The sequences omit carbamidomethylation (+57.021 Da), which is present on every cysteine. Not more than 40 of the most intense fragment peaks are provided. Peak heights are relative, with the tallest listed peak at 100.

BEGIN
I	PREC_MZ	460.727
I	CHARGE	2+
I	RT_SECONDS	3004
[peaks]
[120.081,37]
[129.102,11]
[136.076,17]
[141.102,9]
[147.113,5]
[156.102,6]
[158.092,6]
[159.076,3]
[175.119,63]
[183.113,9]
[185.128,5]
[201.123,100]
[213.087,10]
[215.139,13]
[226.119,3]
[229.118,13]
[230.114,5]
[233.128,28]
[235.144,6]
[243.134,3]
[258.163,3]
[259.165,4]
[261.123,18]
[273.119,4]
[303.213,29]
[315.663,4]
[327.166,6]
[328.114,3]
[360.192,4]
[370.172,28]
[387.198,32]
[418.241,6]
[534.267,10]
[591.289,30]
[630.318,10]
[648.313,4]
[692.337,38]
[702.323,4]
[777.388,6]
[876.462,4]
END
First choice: DLTGFPDR [0.99]
Matched intensity: 64%
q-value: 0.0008
Neutral mass: 919.439 Da
Residues the ladder does not order: D1-L2, P6-D7
Ions assigned: 120.081 imm F, 158.092 y1-17, 159.076 int(TG), 175.119 y1, 201.123 a2, 213.087 int(PD), 215.139 int(LT), 229.118 b2, 273.119 y2-17, 370.172 y3-17, 387.198 y3, 534.267 y4, 591.289 y5, 692.337 y6

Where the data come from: The proteins underwent trypsin digestion. Acquisition was done on Q Exactive.